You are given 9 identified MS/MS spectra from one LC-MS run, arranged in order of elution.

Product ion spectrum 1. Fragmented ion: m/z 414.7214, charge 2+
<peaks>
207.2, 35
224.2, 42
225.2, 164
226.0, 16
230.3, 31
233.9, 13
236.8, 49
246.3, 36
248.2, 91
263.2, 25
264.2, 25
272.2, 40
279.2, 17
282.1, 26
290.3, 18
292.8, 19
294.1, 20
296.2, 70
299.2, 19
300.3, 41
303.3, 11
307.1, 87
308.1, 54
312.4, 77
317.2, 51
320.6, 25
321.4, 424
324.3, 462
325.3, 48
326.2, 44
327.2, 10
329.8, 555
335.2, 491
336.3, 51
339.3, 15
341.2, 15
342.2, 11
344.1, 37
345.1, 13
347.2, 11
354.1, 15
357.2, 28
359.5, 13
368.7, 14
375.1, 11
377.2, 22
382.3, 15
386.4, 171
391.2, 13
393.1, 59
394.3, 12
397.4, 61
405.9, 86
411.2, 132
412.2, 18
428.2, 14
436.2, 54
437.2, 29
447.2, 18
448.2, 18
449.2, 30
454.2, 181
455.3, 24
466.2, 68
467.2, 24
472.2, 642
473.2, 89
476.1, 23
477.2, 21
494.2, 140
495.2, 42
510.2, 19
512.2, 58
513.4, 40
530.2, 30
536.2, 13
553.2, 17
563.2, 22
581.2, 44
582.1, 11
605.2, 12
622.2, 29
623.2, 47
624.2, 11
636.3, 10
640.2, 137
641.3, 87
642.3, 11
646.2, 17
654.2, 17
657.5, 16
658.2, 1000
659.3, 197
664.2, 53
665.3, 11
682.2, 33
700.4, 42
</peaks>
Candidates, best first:
1) GLWHSTK, confident, 99%
Bond coverage: 6 of 6
From protein: Uncharacterized protein YxbC (yxbC, P46327)
Measured neutral mass: 827.428 Da
Ions assigned:
248.2  y(2)
329.8  y(5)^2
335.2  y(3)
357.2  b(3)
386.4  y(6)^2
405.9  precursor-H2O^2
454.2  y(4)-H2O
472.2  y(4)
473.2  y(4) iso1
494.2  b(4)
495.2  b(4) iso1
563.2  b(5)-H2O
581.2  b(5)
582.1  b(5) iso1
640.2  y(5)-H2O
658.2  y(5)
659.3  y(5) iso1
664.2  b(6)-H2O
665.3  b(6)-H2O iso1
682.2  b(6)

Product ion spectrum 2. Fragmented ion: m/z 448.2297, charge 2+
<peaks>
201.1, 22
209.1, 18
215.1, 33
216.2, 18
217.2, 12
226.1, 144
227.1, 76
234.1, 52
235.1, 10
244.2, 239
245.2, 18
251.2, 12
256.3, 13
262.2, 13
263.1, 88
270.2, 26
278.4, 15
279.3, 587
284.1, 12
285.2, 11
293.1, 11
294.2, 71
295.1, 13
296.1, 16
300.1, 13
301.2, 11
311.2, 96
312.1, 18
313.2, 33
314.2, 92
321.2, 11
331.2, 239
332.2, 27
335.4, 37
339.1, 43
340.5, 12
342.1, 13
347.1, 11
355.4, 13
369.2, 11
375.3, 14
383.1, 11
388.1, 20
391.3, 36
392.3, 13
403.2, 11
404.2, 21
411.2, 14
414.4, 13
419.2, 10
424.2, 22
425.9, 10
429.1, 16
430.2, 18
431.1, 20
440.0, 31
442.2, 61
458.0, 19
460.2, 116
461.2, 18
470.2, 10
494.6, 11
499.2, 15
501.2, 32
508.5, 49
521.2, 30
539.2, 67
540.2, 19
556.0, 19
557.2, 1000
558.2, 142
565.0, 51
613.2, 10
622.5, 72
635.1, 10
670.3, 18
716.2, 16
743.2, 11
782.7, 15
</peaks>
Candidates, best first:
1) (-17.03)-QNLPESPK, confident, 99%
Bond coverage: 5 of 7
From protein: Purine nucleoside phosphorylase 1 (punA, P46354)
Measured neutral mass: 894.445 Da
Ions assigned:
226.1  b(2)
244.2  y(2)
279.3  y(5)^2
311.2  a(3)
313.2  y(3)-H2O
314.2  y(3)-NH3
331.2  y(3)
339.1  b(3)
442.2  y(4)-H2O
460.2  y(4)
461.2  y(4) iso1
539.2  y(5)-H2O
557.2  y(5)
558.2  y(5) iso1

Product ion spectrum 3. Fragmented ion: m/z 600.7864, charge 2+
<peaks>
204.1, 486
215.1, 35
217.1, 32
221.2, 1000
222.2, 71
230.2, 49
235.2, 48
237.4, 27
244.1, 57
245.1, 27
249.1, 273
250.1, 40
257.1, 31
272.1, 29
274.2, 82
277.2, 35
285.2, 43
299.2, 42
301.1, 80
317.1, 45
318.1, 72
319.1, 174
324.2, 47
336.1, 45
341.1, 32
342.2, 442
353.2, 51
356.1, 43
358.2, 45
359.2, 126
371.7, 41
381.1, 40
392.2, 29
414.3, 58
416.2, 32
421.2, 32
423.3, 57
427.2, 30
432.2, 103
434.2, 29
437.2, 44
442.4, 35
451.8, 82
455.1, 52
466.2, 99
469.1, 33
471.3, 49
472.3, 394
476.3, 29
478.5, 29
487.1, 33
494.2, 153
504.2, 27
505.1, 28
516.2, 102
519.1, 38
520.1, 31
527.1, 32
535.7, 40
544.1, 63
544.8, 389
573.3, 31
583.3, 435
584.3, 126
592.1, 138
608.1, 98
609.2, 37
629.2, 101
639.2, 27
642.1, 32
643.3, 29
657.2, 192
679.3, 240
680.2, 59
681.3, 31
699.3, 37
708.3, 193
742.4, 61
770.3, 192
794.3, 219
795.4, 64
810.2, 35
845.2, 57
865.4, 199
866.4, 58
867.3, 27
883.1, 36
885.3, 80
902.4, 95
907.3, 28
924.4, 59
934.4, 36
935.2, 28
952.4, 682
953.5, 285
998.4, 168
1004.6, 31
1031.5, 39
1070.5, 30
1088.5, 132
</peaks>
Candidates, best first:
1) TFSADANGYVR, confident, 99%
Bond coverage: 8 of 10
From protein: Polyketide synthase PksJ (pksJ, P40806)
Measured neutral mass: 1199.558 Da
Ions assigned:
221.2  a(2)
249.1  b(2)
257.1  y(2)-NH3
274.2  y(2)
318.1  b(3)-H2O
336.1  b(3)
437.2  y(3)
494.2  y(4)
504.2  b(5)-H2O
608.1  y(5)
609.2  y(5) iso1
679.3  y(6)
680.2  y(6) iso1
794.3  y(7)
795.4  y(7) iso1
865.4  y(8)
866.4  y(8) iso1
934.4  y(9)-H2O
952.4  y(9)
953.5  y(9) iso1
998.4  a(10)

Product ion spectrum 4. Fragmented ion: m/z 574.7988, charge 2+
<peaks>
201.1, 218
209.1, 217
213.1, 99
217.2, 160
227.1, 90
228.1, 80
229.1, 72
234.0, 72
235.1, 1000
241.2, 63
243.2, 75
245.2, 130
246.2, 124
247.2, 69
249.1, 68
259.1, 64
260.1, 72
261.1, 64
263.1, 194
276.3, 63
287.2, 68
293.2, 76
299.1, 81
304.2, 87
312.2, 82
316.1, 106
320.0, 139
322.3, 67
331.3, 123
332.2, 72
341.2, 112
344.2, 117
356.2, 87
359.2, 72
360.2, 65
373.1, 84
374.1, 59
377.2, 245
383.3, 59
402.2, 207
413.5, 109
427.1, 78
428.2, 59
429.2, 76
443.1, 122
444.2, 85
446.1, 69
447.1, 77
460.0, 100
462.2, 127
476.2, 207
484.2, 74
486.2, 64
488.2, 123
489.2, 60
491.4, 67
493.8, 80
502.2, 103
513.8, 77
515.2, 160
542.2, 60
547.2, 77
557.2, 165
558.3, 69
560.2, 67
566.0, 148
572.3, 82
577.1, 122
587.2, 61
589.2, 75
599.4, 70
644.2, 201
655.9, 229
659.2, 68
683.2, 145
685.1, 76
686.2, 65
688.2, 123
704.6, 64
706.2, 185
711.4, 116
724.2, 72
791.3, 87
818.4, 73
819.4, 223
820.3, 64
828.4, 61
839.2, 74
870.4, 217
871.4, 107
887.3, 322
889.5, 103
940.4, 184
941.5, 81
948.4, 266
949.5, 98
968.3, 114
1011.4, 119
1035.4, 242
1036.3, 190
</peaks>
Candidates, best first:
1) LSEDDIVMVK, confident, 99%
Bond coverage: 7 of 9
Measured neutral mass: 1147.583 Da
Ions assigned:
201.1  b(2)
246.2  y(2)
312.2  b(3)-H2O
359.2  y(3)-H2O
377.2  y(3)
427.1  b(4)-H2O
476.2  y(4)
542.2  b(5)-H2O
560.2  b(5)
566.0  precursor-H2O^2
572.3  y(5)-NH3
589.2  y(5)
819.4  y(7)
820.3  y(7) iso1
948.4  y(8)
949.5  y(8) iso1
1035.4  y(9)
1036.3  y(9) iso1

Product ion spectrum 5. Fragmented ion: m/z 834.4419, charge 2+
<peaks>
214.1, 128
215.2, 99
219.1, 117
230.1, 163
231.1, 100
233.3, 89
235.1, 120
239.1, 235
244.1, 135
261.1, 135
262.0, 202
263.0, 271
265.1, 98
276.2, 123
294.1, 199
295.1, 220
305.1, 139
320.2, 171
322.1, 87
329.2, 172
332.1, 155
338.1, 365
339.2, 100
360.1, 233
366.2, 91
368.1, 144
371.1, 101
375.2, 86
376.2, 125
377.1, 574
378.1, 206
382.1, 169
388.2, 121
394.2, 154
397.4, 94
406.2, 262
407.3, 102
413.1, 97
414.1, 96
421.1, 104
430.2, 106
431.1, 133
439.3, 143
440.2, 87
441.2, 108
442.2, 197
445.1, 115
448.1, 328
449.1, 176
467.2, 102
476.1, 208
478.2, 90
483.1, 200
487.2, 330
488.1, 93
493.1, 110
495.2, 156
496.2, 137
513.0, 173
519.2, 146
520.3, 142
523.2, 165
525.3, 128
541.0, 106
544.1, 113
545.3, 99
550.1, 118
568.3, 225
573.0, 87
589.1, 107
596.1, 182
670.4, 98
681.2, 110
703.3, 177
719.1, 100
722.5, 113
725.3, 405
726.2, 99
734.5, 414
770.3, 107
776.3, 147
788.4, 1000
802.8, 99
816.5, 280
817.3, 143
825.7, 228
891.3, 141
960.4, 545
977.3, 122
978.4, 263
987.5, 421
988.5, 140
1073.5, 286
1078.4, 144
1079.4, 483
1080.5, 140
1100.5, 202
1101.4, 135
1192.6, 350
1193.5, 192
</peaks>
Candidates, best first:
1) TVHTELGNITDVVNR, confident, 99%
Bond coverage: 9 of 14
From protein: DNA mismatch repair protein MutL (mutL, P49850)
Measured neutral mass: 1666.869 Da
Ions assigned:
320.2  b(3)-H2O
338.1  b(3)
388.2  y(3)
421.1  b(4)-H2O
439.3  b(4)
487.2  y(4)
488.1  y(4) iso1
550.1  b(5)-H2O
568.3  b(5)
703.3  y(6)
725.3  y(13)-H2O^2
734.5  y(13)^2
816.5  y(7)
817.3  y(7) iso1
987.5  y(9)
988.5  y(9) iso1

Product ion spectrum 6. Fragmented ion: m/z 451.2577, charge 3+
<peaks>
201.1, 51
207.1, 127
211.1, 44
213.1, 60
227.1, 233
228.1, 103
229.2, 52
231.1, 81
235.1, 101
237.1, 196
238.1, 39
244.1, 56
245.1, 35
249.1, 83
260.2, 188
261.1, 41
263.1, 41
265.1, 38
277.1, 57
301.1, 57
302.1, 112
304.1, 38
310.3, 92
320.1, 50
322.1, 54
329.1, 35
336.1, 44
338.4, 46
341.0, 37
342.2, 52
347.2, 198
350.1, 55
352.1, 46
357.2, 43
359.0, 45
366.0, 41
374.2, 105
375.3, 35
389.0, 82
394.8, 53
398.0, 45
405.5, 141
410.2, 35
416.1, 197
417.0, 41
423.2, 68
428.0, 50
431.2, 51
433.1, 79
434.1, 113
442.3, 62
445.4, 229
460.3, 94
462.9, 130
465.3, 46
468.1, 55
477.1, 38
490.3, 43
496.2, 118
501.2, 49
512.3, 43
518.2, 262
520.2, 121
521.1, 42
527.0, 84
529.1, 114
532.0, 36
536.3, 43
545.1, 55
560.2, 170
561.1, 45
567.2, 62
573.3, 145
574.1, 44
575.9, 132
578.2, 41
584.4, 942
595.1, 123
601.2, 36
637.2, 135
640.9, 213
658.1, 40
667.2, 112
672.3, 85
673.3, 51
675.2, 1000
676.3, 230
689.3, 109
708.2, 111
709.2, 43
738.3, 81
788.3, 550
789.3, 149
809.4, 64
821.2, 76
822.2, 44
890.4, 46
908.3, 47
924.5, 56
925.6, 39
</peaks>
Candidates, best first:
1) ALDQDHVLISLK, confident, 99%
Bond coverage: 10 of 11
From protein: Sporulation kinase E (kinE, O31661)
Measured neutral mass: 1350.751 Da
Ions assigned:
260.2  y(2)
347.2  y(3)
405.5  y(7)^2
445.4  precursor-H2O^3
460.3  y(4)
462.9  y(8)^2
527.0  y(9)^2
573.3  y(5)
574.1  y(5) iso1
584.4  y(10)^2
640.9  y(11)^2
672.3  y(6)
809.4  y(7)
924.5  y(8)
925.6  y(8) iso1

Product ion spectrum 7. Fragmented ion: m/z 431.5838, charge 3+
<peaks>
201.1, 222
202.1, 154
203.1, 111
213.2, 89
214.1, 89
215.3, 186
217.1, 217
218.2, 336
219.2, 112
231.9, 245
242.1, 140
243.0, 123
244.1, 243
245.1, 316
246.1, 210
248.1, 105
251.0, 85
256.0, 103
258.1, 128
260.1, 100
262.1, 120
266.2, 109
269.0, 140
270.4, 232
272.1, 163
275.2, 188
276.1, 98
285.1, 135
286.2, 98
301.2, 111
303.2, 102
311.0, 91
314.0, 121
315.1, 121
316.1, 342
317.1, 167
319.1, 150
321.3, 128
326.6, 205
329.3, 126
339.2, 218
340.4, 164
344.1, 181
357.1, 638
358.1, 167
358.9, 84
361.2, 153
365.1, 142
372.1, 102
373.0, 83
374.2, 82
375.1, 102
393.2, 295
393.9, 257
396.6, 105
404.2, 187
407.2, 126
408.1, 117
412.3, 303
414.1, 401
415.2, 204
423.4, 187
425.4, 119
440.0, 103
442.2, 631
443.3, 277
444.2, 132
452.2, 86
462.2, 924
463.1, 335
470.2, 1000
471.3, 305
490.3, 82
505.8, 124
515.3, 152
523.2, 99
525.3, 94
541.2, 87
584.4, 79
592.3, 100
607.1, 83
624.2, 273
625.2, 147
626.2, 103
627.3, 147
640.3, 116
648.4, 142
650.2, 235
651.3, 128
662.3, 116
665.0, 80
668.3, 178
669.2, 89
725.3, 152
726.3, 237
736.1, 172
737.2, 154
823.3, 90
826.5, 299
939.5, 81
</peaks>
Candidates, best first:
1) RISLPTYPFAK, confident, 98%
Bond coverage: 7 of 10
From protein: Polyketide synthase PksN (pksN, O31782)
Measured neutral mass: 1291.730 Da
Ions assigned:
218.2  y(2)
242.1  a(2)
339.2  b(3)-H2O
357.1  b(3)
358.1  b(3) iso1
365.1  y(3)
412.3  y(7)^2
442.2  a(4)
452.2  b(4)-H2O
462.2  y(4)
463.1  y(4) iso1
470.2  b(4)
471.3  b(4) iso1
668.3  b(6)
669.2  b(6) iso1
726.3  y(6)
823.3  y(7)

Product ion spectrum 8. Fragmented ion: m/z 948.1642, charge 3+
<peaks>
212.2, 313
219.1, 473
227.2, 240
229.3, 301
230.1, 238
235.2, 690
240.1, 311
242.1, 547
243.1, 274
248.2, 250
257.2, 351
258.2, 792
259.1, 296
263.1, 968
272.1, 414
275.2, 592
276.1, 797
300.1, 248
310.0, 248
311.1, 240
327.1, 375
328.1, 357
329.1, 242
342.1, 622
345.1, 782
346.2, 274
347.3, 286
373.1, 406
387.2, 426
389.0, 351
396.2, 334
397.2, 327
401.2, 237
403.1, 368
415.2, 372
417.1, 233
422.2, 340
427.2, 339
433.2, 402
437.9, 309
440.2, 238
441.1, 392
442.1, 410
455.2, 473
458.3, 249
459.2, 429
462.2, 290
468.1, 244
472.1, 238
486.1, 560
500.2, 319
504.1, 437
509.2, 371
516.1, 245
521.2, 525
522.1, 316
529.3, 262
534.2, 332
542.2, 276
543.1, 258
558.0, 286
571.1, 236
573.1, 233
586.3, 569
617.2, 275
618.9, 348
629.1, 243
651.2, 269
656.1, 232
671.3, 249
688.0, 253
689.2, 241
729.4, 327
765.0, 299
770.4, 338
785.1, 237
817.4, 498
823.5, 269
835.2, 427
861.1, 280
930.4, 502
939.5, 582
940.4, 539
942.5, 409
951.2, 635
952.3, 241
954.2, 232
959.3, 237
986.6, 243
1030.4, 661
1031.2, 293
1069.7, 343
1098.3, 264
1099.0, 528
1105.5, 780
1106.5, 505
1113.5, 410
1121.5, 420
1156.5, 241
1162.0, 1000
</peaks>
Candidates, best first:
1) FDLSALHSAVSAGEPLNREVIDVFQK, fairly confident, 90%
Bond coverage: 9 of 25
From protein: Uncharacterized acyl--CoA ligase YtcI (ytcI, C0SPB0)
Measured neutral mass: 2841.471 Da
Ions assigned:
235.2  a(2)
257.2  y(2)-H2O
263.1  b(2)
275.2  y(2)
422.2  y(3)
534.2  b(5)
861.1  y(24)^3
951.2  y(17)^2
986.6  y(18)^2
1030.4  y(19)^2
1099.0  y(20)^2
1162.0  b(22)^2

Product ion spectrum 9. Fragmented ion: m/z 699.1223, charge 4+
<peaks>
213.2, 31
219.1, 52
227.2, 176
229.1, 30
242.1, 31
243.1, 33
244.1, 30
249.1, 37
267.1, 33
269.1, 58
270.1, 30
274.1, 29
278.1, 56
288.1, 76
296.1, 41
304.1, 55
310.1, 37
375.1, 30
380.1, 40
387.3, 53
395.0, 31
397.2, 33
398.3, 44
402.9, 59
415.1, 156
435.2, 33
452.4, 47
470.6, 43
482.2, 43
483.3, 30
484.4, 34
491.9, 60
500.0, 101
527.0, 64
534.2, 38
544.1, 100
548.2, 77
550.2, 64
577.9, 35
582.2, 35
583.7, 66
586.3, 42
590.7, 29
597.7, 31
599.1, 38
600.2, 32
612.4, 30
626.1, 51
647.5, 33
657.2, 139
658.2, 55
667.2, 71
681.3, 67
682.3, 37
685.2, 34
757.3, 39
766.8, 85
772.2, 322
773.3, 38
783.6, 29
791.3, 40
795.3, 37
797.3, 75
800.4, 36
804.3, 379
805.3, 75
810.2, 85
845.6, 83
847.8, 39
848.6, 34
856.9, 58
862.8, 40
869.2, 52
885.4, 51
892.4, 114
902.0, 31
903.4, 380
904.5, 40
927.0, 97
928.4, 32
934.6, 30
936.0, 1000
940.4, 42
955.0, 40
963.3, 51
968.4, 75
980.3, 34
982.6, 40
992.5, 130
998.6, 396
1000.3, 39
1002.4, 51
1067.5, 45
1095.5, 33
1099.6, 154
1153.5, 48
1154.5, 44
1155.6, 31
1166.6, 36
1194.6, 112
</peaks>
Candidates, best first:
1) LVSEAVPVPVIASGGAGNAQHMLEAFTK, fairly confident, 90%
Bond coverage: 4 of 27
From protein: Imidazole glycerol phosphate synthase subunit HisF (hisF, O34727)
Measured neutral mass: 2792.460 Da
Ions assigned:
213.2  b(2)
500.0  b(5)
766.8  y(15)^2
810.2  b(18)^2 or y(16)^2
845.6  y(17)^2 or b(19)^2
892.4  b(9)

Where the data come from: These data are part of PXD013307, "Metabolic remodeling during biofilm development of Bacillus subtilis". Source organism: Bacillus subtilis subsp. subtilis NCIB 3610 = ATCC 6051 = DSM 10. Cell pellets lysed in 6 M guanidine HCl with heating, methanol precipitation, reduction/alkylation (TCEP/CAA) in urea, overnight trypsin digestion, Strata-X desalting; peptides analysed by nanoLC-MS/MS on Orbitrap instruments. Recorded for this sample: strain: NCIB 3610; material: pellicle biofilm cells; time: 32 h. enzyme=trypsin. Precursors were fragmented using HCD. Fragment masses are of low resolution, good to about 0.5 m/z.